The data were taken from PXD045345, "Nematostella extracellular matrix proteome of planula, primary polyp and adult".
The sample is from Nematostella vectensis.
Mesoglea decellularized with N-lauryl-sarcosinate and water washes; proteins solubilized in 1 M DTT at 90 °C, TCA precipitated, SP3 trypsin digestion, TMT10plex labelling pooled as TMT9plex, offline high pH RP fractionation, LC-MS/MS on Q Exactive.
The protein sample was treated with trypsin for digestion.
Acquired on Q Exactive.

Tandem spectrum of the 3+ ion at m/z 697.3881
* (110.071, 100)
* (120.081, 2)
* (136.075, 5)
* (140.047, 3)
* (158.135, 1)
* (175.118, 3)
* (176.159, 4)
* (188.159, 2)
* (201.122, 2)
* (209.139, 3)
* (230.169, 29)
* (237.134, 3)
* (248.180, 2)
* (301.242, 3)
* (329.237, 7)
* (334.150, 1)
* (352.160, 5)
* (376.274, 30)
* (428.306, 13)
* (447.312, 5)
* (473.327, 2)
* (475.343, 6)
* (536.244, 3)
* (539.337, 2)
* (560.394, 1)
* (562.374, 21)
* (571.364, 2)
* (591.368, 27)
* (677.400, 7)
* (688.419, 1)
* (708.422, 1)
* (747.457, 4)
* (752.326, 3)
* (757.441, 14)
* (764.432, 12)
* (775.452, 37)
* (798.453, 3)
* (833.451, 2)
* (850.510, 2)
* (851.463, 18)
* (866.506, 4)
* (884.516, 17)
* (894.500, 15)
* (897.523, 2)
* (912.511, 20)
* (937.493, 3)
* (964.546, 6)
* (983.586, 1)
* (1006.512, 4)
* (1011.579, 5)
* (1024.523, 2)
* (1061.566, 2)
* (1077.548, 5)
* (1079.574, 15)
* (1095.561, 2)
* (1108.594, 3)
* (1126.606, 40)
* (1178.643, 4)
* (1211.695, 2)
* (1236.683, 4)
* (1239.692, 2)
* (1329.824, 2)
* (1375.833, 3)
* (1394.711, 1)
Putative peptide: [TMT6plex]-VVYPSHVDLSSDSVK[TMT6plex]
Reliability: very strong
Mods: a TMT 6/10/11-plex tag on the N-terminus and a TMT 6/10/11-plex tag on K15
Molecular formula: C88[13C]8H154N20[15N]2O29
Precursor error: -1.7 ppm
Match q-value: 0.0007
From protein: Leucine-rich repeat-containing protein 47 (NEMVEDRAFT_v1g203816, A7RY02)
Position in protein: 503-517
Taxon: Nematostella vectensis
Measured neutral mass: 2089.142 Da
Order not shown by the fragments: none
Assigned peaks: {"110.07": "Imm-H", "136.08": "Imm-Y", "201.12": "LS internal", "209.14": "HV-CO internal", "230.17": "tag ion", "237.13": "HV internal", "301.24": "a1", "329.24": "b1", "352.16": "HVD internal", "376.27": "y1", "428.31": "b2", "475.34": "y2", "536.24": "PSHVD internal", "562.37": "y3", "591.37": "b3", "677.40": "y4", "688.42": "b4", "747.46": "a5", "757.44": "b5-H2O", "764.43": "y5", "775.45": "b5", "833.45": "y6-H2O", "851.46": "y6", "884.52": "a6", "894.50": "b6-H2O", "912.51": "b6", "964.55": "y7", "983.59": "a7", "1011.58": "b7", "1061.57": "y8-H2O", "1079.57": "y8", "1108.59": "b8-H2O", "1126.61": "b8", "1178.64": "y9", "1211.70": "a9", "1239.69": "b9"}